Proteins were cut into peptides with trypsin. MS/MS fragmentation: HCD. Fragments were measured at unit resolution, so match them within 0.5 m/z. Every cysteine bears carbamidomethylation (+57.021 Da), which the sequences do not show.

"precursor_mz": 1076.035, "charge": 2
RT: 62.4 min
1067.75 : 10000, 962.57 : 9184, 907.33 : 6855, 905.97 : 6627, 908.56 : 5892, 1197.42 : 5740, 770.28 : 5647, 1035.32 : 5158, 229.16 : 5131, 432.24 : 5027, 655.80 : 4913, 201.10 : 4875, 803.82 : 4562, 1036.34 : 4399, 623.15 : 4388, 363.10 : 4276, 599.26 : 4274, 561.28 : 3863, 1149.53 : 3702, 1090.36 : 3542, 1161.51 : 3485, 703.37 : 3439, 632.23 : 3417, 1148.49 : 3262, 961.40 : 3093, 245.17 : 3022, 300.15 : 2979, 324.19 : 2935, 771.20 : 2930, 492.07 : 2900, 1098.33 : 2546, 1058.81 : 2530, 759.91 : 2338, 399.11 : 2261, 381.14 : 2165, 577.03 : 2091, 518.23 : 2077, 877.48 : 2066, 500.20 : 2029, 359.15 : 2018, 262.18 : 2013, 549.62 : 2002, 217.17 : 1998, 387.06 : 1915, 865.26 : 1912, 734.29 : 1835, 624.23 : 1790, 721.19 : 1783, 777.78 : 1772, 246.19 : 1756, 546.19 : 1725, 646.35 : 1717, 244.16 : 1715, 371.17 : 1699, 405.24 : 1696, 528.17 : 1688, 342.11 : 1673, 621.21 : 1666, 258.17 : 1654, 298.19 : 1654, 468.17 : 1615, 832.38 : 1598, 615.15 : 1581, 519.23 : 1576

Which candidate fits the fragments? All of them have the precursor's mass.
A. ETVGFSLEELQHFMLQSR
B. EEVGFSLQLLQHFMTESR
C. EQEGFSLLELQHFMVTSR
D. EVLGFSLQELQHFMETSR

D
How many b and y ions does each candidate match? 5 for A, 7 for B, 6 for C and 15 for D.

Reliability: 99%
Peak assignments:
ion	m/z
a2	201.10
b2	229.16
y2-H2O	244.16
y2	262.18
b3-H2O	324.19
b3	342.11
y3	363.10
a4	371.17
b4-H2O	381.14
b4	399.11
y4	492.07
a5	518.23
b5-H2O	528.17
b5	546.19
y5	623.15
y5 13C	624.23
y11++	703.37
y12++	759.91
y6	770.28
y6 13C	771.20
y13++	803.82
y7	907.33
y8	1035.32
y9	1148.49